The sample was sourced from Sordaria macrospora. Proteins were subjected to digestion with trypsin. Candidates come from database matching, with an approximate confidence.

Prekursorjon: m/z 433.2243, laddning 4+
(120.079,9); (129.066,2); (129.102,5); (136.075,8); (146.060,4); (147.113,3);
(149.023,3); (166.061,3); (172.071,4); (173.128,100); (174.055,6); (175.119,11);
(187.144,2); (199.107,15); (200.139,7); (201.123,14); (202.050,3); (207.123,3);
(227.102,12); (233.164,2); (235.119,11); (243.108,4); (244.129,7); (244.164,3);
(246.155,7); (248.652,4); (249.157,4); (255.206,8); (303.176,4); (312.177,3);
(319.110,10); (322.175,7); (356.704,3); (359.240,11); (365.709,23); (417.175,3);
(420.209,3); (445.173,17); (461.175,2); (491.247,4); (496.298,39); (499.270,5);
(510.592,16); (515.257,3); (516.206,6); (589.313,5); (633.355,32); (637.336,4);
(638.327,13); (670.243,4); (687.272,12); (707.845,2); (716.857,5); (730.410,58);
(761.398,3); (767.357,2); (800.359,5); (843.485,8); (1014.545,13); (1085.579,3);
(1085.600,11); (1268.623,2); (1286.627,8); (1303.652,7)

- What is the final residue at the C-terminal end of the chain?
  Arginine, i.e. R.

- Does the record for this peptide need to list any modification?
  Yes, as follows: dioxidation on W5.

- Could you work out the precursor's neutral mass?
  Result 1728.868 Da; calc: (m/z − 1.00728) × 4.

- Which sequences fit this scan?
  SIPEW[Dioxidation]AGNLPHHIAR
Probability: 90%

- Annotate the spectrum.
  129.066 [int AG] | 172.071 [int GN] | 173.128 [a2] | 175.119 [y1] | 199.107 [int PE-28] | 201.123 [b2] | 207.123 [int PH-28] | 227.102 [int PE] | 235.119 [int PH] | 243.108 [int AGN] | 246.155 [y2] | 248.652 [y4^2+] | 359.240 [y3] | 365.709 [y6^2+] | 445.173 [int PEW[Dioxidation]] | 461.175 [int W[Dioxidation]AGN] | 496.298 [y4] | 499.270 [y9-17^2+] | 510.592 [y13^3+] | 516.206 [int PEW[Dioxidation]A] | 633.355 [y5] | 687.272 [int PEW[Dioxidation]AGN] | 707.845 [y12-18^2+] | 716.857 [y12^2+] | 730.410 [y6] | 1085.600 [y10] | 1286.627 [y11-17] | 1303.652 [y11]

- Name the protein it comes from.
  UDP-N-acetylglucosamine diphosphorylase (SMACR_12608, A0A8S9A7S6), residues 351 to 365.

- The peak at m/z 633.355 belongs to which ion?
  Identity of m/z 633.355: y5 - the last 5 residues (HHIAR), charge 1+.

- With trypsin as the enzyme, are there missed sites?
  No, none.